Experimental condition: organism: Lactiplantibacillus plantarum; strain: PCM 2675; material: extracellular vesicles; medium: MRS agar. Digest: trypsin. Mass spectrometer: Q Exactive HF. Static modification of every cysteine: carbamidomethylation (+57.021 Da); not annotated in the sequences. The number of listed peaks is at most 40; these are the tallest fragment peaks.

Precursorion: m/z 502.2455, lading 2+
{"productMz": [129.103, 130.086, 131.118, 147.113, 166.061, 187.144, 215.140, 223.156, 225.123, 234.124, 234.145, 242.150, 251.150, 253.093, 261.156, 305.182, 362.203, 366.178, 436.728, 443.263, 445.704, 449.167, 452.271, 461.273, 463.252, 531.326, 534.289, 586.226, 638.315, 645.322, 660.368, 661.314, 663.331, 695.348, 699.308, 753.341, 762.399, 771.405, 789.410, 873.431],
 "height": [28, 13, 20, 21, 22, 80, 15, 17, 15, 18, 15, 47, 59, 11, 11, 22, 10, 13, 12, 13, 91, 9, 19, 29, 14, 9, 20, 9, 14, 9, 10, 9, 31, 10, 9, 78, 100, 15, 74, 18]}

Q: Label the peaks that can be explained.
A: 445.704 [y8++], 753.341 [y7+], 251.150 [b2+], 129.103 [y1-H2O+], 305.182 [y3+], 147.113 [y1+], 223.156 [a2+], 234.145 [y2+], 638.315 [y6+], 130.086 [y1-NH3+], 366.178 [b3+], 449.167 [int. DAFD], 699.308 [b6+]

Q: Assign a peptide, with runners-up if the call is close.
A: LHDAFDASK
ID confidence: firm

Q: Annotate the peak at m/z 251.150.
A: The peak at m/z 251.150 comes from b2+, that is, the first 2 residues (LH), charge 1+.

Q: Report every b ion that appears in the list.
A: b2, b3 and b6.

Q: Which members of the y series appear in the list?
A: y1, y2, y3, y6, y7 and y8.